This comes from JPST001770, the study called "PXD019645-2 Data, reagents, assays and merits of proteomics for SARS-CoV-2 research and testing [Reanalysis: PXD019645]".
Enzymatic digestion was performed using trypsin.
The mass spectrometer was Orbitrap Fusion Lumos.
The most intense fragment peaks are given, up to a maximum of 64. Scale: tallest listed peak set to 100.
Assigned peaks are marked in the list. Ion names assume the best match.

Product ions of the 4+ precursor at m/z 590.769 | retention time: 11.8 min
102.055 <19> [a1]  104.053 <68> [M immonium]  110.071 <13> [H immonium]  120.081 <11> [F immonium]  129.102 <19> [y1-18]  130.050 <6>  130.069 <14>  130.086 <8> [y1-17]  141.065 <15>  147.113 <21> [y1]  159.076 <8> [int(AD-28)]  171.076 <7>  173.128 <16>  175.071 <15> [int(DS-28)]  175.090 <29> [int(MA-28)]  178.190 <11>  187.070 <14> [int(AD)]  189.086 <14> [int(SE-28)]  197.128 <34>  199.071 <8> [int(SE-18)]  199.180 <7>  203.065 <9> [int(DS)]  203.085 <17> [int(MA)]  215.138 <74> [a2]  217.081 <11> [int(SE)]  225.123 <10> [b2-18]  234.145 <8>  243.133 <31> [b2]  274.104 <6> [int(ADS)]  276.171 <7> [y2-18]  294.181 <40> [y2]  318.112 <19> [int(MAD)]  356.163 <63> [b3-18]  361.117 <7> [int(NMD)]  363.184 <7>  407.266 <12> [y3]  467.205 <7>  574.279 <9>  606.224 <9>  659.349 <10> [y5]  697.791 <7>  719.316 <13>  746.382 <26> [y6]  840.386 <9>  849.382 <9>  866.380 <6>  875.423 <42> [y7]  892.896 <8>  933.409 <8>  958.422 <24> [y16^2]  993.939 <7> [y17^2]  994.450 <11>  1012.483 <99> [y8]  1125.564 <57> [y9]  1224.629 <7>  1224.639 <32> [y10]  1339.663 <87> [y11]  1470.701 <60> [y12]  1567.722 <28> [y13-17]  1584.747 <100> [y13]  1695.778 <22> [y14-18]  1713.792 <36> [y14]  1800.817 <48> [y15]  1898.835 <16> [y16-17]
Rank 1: ELMADSENMDVLHESHDIFK, 0.99
Elemental formula: C100H154N26O36S2
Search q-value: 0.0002
Residues whose order the peaks leave open: E1-L2, H16-D17